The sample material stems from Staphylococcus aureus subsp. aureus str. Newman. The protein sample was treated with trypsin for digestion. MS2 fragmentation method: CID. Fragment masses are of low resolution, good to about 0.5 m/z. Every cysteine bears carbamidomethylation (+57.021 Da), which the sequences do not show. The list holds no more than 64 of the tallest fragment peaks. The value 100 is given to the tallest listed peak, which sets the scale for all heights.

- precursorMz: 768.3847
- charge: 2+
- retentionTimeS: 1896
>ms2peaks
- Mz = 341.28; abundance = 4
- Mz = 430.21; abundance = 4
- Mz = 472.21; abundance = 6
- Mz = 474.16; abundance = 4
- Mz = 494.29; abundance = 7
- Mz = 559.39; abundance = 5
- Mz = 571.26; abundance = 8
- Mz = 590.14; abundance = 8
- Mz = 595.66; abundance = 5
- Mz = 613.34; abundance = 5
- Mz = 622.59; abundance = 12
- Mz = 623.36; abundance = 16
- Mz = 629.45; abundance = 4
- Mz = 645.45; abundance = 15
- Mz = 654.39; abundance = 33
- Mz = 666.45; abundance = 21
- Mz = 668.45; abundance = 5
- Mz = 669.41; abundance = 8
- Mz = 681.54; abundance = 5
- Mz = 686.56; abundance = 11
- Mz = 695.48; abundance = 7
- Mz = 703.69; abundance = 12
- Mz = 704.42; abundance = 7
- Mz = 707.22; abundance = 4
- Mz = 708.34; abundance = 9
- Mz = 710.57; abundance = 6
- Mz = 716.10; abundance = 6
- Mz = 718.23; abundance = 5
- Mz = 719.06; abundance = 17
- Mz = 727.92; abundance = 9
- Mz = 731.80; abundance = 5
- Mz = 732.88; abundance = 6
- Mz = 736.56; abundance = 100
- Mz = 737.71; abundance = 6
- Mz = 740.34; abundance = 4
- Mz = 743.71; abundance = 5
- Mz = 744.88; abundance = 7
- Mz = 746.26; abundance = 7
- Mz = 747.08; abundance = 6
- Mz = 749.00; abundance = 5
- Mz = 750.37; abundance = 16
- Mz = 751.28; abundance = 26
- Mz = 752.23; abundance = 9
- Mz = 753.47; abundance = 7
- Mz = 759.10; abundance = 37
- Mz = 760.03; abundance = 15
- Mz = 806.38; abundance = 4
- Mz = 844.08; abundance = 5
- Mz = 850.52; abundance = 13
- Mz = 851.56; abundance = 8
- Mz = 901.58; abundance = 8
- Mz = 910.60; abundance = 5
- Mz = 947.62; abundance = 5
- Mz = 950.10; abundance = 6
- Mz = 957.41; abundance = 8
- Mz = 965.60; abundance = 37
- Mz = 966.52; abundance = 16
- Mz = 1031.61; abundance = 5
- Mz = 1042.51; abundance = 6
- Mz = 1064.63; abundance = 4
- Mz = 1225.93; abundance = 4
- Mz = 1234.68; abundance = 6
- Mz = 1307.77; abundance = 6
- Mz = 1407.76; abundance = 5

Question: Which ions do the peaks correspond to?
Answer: 494.29 y_4+, 623.36 y_5+ +E, 751.28 y_6+ +K, 850.52 y_7+ +V, 965.60 y_8+ +D, 1064.63 y_9+ +V, 590.14 y_10++ +N, 1307.77 y_11+ +E, 654.39 y_11++, 719.06 y_12++ +E, 472.21 b_4+, 571.26 b_5+ +V, 1042.51 b_9+, 947.62 y_8-H2O+, 668.45 b_6-H2O+, 669.41 b_6-NH3+, 686.56 b_6+ or b_12-H2O++, 759.10 prec-H2O++, 752.23 y_6+ M+1, 851.56 y_7+ M+1, 966.52 y_8+ M+1

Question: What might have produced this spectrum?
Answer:
  VEENVDVKEVM[Oxidation]TK, high, 99%